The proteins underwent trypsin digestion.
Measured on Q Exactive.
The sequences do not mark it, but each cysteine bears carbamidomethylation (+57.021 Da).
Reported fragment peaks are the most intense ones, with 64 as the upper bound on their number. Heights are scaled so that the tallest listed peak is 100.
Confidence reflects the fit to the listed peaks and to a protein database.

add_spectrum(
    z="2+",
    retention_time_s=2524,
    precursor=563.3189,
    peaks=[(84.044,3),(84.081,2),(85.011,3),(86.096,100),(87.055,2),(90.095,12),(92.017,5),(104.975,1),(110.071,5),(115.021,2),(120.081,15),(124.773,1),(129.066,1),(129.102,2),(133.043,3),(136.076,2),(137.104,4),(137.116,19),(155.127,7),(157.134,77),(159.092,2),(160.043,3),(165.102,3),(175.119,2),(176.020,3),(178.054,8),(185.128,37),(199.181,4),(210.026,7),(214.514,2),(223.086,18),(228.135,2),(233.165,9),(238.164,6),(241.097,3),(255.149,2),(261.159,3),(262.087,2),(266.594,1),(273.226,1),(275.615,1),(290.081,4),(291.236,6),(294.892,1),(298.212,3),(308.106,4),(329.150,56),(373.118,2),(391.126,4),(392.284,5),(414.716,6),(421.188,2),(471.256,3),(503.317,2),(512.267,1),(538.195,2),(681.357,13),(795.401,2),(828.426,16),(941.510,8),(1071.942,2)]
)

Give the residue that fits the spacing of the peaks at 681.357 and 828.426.
Measured gap 147.069 versus residue mass 147.068: a match to phenylalanine (F).

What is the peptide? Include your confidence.
* AIIFCETK(+8)K(+8), probability 99%

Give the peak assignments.
84.044 immonium E-18, 86.096 immonium L/I, 120.081 immonium F, 133.043 immonium C(cam), 137.116 y1-18, 155.127 y1, 157.134 a2, 185.128 b2, 233.165 int. IF-28, 238.164 int. TK(+8), 261.159 int. IF, 262.087 int. CE-28, 273.226 y2-18, 290.081 int. CE, 291.236 y2, 298.212 b3, 308.106 int. FC, 373.118 int. CET-18, 391.126 int. CET, 392.284 y3, 414.716 y6(2+), 421.188 int. IFC, 471.256 y7(2+), 503.317 y4-18, 538.195 int. FCET, 681.357 y5, 828.426 y6, 941.510 y7

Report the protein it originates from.
ATP-dependent RNA helicase DDX50 (DDX50, Q9BQ39), residues 392 to 400.

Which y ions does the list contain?
y1, y2, y3, y5, y6 and y7.